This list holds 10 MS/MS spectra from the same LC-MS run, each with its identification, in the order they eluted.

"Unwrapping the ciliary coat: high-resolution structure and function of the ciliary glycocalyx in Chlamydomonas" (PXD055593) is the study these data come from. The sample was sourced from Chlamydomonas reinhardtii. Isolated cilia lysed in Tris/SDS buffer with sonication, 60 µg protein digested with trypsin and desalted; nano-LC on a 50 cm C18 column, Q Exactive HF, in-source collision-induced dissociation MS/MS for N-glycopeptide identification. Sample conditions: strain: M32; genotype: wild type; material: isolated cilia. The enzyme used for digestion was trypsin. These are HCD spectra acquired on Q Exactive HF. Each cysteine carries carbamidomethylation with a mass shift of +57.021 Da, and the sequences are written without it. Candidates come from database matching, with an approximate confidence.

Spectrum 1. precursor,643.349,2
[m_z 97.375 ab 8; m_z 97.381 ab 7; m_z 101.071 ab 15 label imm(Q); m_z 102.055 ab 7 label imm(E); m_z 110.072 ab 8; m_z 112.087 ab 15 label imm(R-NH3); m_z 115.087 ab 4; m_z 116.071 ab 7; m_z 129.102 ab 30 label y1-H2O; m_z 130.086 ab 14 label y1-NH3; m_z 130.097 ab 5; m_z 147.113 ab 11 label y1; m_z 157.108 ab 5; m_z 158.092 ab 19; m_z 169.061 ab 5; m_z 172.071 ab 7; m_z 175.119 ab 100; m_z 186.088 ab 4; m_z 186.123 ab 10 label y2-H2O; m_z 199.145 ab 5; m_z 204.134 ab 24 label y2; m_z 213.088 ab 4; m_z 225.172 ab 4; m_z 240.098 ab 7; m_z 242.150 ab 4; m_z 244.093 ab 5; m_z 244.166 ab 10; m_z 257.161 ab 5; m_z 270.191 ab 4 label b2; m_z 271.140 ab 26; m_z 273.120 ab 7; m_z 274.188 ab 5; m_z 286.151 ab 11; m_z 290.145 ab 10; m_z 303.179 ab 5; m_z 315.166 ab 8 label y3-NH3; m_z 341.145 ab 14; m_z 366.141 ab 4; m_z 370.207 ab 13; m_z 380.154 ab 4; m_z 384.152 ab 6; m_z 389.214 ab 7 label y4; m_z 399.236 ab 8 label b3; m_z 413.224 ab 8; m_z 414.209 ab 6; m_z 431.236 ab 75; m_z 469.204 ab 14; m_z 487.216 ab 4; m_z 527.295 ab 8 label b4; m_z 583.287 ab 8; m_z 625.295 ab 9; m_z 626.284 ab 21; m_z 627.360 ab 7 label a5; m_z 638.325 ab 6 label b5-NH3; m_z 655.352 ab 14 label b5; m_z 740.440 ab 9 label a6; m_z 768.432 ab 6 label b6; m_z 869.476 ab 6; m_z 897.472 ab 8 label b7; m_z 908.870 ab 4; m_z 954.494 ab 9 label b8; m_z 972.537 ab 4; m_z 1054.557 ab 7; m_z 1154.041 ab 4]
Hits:
1. RLEQQLEGQGK [0.99]
Elemental formula: C53H92N18O19
Share of listed intensity explained: 31%
Stretches of unproven order: R1-L2

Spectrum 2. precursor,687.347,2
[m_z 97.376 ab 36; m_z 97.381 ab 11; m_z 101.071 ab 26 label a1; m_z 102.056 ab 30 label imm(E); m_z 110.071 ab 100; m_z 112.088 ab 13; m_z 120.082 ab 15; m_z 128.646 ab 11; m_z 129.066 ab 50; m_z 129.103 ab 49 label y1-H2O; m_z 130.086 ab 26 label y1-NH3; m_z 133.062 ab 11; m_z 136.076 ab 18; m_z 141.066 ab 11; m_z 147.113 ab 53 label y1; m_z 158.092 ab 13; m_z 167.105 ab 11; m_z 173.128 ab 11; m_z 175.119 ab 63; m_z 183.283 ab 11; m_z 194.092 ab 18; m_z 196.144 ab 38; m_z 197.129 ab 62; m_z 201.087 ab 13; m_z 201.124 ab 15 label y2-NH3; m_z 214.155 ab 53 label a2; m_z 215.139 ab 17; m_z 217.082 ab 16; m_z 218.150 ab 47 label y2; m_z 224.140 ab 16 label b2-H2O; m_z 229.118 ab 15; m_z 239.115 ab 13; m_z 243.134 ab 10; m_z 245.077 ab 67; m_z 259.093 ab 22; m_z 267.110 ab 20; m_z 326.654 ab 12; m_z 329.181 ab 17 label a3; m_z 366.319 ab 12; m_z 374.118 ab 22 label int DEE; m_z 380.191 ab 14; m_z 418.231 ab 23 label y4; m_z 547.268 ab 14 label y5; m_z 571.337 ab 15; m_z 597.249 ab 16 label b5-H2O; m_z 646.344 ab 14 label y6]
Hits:
1. QIDEELVEAEAK [0.90]
Elemental formula: C58H96N14O24
Share of listed intensity explained: 36%
Stretches of unproven order: Q1-L6, A9-E10

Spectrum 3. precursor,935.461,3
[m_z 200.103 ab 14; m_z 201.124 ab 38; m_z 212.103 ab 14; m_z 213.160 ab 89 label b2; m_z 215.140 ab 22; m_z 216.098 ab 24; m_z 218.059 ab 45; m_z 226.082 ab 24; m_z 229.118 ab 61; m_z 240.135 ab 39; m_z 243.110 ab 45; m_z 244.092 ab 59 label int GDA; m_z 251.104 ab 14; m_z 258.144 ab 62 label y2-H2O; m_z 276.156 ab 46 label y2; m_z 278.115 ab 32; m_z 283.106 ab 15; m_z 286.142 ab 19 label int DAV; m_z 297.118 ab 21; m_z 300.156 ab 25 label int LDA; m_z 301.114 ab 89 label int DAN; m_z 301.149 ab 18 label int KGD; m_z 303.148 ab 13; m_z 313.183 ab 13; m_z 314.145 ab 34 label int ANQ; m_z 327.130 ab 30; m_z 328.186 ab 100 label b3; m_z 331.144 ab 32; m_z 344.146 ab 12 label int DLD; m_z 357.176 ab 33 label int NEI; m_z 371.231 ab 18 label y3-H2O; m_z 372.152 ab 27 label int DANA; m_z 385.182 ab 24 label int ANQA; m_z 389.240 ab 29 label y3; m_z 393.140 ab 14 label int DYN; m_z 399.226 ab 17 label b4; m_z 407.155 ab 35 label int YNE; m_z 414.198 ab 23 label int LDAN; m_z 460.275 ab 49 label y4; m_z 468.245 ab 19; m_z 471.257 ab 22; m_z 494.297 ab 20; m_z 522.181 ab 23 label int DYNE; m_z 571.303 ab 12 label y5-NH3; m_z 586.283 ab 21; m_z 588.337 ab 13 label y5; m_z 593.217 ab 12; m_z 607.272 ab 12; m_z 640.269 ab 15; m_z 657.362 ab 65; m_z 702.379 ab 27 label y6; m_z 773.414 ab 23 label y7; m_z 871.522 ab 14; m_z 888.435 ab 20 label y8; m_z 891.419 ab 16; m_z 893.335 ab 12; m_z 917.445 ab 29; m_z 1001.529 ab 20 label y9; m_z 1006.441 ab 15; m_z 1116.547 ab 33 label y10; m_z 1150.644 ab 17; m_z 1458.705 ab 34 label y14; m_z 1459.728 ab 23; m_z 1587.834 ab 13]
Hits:
1. VLDANADYNEIKGDAVDLDANQAIEK [0.99]
Elemental formula: C119H190N32O46
Share of listed intensity explained: 56%
Protein match: Intraflagellar transport protein 144 (IFT144, A9XPA7)
Stretches of unproven order: V1-L2, N5-K12, G13-V16, E25-K26

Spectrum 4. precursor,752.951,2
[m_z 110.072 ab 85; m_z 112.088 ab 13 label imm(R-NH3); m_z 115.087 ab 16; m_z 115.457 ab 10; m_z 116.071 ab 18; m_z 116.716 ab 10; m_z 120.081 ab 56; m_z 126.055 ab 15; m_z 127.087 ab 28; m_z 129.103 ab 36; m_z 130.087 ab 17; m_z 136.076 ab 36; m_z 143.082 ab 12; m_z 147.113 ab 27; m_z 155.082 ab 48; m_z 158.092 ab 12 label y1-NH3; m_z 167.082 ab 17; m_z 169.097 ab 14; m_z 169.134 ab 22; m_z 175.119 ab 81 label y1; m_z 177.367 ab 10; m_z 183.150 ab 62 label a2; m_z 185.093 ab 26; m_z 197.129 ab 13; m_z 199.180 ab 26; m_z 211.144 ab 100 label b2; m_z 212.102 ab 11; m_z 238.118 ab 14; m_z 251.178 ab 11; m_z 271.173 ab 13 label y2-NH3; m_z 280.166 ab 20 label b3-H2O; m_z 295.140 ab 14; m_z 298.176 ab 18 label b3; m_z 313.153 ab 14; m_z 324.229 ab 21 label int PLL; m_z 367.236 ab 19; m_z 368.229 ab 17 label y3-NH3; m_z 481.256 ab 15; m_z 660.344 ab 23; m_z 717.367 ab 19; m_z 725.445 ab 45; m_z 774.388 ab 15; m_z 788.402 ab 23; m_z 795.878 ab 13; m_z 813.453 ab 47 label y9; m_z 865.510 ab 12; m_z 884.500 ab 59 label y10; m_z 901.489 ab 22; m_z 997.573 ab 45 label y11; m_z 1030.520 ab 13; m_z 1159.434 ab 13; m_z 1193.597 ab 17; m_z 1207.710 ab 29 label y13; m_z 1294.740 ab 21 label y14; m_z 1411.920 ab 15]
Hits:
1. LPSPLLASGAAAAPLR [0.90]
Elemental formula: C68H117N19O19
Share of listed intensity explained: 39%
Protein match: 1,3-beta-glucan synthase (CHLRE_13g574900v5, A0A2K3CZX6)
Stretches of unproven order: L1-P2, P4-L5, S8-L15

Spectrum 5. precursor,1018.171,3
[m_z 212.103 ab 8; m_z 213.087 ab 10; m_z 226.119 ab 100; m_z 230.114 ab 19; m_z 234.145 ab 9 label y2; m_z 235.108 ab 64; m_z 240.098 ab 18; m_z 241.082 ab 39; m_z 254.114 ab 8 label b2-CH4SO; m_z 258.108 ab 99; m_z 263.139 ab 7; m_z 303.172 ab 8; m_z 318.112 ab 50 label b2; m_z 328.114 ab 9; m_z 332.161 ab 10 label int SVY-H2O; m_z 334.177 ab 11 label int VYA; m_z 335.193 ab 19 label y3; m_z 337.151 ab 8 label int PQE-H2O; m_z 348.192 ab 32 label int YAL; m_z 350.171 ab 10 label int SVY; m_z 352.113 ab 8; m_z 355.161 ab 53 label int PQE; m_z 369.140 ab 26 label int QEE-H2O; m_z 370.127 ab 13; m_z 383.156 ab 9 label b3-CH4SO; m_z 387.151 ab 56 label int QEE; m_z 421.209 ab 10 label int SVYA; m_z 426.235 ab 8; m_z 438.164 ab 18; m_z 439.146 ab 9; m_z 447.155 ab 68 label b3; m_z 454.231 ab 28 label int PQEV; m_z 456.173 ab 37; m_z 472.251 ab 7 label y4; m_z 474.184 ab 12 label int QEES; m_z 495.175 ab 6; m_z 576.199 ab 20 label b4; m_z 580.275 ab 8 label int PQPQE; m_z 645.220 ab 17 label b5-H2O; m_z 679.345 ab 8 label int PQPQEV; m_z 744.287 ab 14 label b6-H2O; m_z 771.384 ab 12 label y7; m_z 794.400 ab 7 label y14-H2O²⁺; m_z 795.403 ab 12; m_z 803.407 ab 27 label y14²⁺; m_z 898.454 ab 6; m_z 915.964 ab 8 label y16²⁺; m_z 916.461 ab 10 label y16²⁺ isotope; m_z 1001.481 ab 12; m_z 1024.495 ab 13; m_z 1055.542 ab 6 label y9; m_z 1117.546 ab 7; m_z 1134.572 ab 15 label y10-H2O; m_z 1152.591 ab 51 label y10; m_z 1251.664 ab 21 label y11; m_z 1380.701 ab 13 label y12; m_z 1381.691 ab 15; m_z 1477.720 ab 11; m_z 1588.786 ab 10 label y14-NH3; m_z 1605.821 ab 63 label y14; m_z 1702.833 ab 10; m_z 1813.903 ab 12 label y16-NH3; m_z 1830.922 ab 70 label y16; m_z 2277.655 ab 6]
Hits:
1. (+42.01)-M(+15.99)QEESVYALIPQPQEVPQRPAMHTSK [0.99]
Elemental formula: C132H210N36O43S2
Share of listed intensity explained: 59%
Protein match: Uncharacterized protein (CHLRE_09g393954v5, A8J098)
Stretches of unproven order: M1-Q2, S5-I10, P11-Q12, P13-Q14, Q18-R19, P20-M22, S25-K26

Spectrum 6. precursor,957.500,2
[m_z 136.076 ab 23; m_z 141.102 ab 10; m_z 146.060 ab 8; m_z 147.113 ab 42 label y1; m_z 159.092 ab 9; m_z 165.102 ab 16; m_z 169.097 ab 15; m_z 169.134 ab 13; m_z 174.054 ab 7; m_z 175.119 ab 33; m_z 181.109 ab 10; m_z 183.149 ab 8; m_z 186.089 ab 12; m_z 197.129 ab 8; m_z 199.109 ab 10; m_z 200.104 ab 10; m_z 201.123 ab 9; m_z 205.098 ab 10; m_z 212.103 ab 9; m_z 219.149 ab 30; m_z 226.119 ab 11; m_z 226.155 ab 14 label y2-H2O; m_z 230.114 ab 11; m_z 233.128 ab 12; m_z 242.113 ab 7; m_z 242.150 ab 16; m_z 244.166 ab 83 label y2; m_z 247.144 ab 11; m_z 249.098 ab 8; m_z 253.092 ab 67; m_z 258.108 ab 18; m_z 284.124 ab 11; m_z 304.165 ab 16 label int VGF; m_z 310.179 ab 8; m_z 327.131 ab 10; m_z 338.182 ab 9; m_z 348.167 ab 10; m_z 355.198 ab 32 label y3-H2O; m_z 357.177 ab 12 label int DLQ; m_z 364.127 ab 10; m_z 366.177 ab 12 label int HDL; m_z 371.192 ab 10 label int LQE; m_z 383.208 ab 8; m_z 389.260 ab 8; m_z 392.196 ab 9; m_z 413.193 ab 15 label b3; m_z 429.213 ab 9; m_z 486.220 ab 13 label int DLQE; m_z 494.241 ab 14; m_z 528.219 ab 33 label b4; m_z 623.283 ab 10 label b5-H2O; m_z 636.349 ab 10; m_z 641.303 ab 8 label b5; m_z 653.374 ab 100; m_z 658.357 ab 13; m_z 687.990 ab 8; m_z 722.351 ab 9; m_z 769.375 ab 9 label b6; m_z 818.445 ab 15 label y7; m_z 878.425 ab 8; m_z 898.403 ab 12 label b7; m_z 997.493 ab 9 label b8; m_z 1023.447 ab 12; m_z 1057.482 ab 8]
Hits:
1. FQHDLQEVVGFLQEPK [0.99]
Elemental formula: C88H132N22O26
Share of listed intensity explained: 33%
Protein match: Uncharacterized protein (CHLRE_04g217914v5, A0A2K3DTF4)
Stretches of unproven order: F1-H3, G10-E14

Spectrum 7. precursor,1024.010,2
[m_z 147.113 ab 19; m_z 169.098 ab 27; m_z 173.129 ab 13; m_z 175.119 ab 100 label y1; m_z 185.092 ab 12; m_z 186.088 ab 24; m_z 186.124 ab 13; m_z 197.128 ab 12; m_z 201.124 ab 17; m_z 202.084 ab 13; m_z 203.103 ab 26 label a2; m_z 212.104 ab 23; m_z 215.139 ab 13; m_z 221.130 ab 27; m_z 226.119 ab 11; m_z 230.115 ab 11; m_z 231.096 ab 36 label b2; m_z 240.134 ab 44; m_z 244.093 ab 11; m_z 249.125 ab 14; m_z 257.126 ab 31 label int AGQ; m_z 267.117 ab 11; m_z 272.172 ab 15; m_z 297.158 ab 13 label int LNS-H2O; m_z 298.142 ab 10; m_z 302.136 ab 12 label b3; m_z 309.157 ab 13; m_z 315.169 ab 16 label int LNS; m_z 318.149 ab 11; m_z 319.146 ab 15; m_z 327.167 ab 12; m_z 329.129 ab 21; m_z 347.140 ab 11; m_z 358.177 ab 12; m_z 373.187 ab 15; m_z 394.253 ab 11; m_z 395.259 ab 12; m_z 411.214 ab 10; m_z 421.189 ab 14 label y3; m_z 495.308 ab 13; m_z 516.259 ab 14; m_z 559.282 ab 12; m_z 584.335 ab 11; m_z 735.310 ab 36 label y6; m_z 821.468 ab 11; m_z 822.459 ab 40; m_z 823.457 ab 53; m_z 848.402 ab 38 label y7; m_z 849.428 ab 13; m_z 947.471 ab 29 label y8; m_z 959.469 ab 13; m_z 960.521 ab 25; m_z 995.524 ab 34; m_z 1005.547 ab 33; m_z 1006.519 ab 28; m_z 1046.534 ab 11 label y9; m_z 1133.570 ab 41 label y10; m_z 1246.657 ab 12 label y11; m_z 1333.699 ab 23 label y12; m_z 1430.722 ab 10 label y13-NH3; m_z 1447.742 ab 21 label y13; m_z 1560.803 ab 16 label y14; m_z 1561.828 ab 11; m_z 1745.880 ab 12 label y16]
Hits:
1. TEAGQLNSLSVVLGQEMDR [0.99]
Elemental formula: C84H143N25O32S
Share of listed intensity explained: 38%
Protein match: AAA+ ATPase domain-containing protein (CHLRE_14g627576v5, A0A2K3CYE9)
Stretches of unproven order: T1-E2, G4-Q5, G14-E16, M17-D18

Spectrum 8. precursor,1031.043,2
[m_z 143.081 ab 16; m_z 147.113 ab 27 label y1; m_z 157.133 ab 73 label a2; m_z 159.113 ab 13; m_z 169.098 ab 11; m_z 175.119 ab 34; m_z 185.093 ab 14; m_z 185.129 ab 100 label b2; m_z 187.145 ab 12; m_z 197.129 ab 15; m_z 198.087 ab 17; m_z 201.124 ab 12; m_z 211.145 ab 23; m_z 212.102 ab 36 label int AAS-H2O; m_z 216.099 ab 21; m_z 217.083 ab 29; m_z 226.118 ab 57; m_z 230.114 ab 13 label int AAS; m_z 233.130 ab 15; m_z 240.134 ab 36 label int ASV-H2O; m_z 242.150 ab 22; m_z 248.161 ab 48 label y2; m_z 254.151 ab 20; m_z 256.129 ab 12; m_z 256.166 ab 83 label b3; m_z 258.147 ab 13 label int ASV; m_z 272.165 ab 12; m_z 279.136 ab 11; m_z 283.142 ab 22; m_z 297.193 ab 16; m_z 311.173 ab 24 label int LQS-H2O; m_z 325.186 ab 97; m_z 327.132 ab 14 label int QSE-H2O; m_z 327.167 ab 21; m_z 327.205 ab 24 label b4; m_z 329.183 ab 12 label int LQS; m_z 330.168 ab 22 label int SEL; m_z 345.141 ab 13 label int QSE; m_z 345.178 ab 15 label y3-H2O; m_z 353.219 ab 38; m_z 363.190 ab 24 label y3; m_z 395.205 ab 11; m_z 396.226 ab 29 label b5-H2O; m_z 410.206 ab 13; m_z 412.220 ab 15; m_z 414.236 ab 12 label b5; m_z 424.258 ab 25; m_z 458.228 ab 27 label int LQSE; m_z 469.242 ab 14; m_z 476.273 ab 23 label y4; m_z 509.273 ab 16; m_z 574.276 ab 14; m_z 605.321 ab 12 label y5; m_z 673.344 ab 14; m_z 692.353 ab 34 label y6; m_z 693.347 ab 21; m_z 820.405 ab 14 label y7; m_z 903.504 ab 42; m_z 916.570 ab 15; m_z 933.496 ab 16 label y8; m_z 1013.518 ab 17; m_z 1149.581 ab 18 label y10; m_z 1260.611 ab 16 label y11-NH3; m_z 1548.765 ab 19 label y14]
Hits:
1. ALAASVSALQSELQSELDTK [0.99]
Elemental formula: C87H149N23O34
Share of listed intensity explained: 51%
Protein match: Uncharacterized protein (CHLRE_03g161550v5, A8IFZ1)
Stretches of unproven order: A1-L2, S7-Q10, S11-E12

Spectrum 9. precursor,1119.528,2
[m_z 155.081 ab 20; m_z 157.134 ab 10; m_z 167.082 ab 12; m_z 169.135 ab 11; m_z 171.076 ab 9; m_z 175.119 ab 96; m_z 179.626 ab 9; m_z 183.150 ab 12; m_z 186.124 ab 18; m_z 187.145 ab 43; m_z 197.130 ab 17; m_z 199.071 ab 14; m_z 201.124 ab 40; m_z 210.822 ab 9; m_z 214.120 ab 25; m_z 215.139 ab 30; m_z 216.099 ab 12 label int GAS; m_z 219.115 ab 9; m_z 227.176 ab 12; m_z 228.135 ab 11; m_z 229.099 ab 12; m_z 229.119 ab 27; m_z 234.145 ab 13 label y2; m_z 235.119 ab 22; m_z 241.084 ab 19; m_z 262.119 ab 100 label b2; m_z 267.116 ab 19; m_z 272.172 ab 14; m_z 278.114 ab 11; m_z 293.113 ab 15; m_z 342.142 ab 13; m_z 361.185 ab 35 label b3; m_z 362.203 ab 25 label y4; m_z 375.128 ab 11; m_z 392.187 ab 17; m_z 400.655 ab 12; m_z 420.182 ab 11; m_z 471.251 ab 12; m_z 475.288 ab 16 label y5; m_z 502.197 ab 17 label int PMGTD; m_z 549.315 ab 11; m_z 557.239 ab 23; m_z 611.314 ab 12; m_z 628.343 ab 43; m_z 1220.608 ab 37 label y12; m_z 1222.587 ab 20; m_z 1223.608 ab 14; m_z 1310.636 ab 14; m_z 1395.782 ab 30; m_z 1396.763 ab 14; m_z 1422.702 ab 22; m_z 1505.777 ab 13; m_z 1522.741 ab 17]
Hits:
1. FNVEYMYAPMGTDMLLGASK [0.90]
Elemental formula: C100H152N22O30S3
Share of listed intensity explained: 23%
Protein match: Uncharacterized protein (CHLRE_01g032150v5, A0A2K3E6T1)
Stretches of unproven order: F1-N2, E4-A8, P9-L15, G17-A18, S19-K20

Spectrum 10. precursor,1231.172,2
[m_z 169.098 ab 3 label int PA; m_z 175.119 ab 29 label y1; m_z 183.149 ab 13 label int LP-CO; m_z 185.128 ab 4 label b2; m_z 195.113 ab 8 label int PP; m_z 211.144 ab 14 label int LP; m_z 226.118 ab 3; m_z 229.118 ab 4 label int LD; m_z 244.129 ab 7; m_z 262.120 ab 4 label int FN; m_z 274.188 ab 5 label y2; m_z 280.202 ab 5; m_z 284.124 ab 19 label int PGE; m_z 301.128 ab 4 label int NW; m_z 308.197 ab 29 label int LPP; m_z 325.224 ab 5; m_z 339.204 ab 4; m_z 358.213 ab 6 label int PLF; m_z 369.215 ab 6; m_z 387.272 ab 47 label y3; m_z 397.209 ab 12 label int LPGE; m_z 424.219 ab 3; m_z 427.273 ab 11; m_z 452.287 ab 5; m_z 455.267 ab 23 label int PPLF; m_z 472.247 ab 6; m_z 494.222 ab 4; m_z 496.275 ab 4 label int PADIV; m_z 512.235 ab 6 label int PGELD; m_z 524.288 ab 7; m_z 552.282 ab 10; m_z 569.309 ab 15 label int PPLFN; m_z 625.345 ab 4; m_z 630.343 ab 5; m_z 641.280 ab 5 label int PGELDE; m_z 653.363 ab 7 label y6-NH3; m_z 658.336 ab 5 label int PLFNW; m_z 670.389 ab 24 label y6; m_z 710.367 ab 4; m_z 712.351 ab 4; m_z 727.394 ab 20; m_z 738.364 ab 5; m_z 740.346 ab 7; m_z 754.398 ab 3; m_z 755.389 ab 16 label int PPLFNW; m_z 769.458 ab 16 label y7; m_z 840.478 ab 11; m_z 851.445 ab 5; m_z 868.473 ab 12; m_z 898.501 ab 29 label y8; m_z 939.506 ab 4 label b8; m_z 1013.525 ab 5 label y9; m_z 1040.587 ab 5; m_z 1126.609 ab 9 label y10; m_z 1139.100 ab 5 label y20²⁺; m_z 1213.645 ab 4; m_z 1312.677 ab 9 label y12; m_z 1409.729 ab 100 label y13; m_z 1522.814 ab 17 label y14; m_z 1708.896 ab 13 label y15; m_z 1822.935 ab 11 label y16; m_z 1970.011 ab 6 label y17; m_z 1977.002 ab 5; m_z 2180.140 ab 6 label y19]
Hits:
1. ALPPLFNWLPGELDEVPADIVR [0.99]
Elemental formula: C116H177N27O32
Share of listed intensity explained: 76%
Stretches of unproven order: A1-L2, P4-L5, G11-E12, P17-D19